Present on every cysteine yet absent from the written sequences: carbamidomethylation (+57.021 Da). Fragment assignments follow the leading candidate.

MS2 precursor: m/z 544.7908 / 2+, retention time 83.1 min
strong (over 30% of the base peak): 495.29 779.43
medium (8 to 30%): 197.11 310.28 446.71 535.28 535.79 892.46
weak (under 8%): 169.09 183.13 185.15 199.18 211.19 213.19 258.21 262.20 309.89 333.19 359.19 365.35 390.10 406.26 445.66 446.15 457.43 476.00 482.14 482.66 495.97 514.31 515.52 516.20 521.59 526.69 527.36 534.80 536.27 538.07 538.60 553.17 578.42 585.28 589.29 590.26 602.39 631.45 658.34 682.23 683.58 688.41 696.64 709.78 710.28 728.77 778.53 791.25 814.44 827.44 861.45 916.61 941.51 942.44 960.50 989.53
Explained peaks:
406.26: y3
682.23: y5
779.43: y6
892.46: y7
446.71: y7++
989.53: y8
495.29: y8++
197.11: b2
310.28: b3
814.44: b7
942.44: b8
169.09: a2
535.79: prec-H2O++
Possible peptides:
* VPLPEFMQK (secure)
Mods: none
Elemental formula: C51H81N11O13S
Calculated monoisotopic mass: 1087.5736 Da
Cleavages seen: 7 of 8
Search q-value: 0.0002
Species: Prymnesium parvum
Residues whose order the peaks leave open: E5-F6

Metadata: Sample organism: Prymnesium parvum. Sample details: strain: 12B1; material: lyophilized cell pellet; extract: tryptic peptides (urea/SDS lysate). The sample was digested using trypsin. Precursors were fragmented using CID; instrument: Orbitrap Fusion. Expect fragment mass errors of up to 0.5 m/z.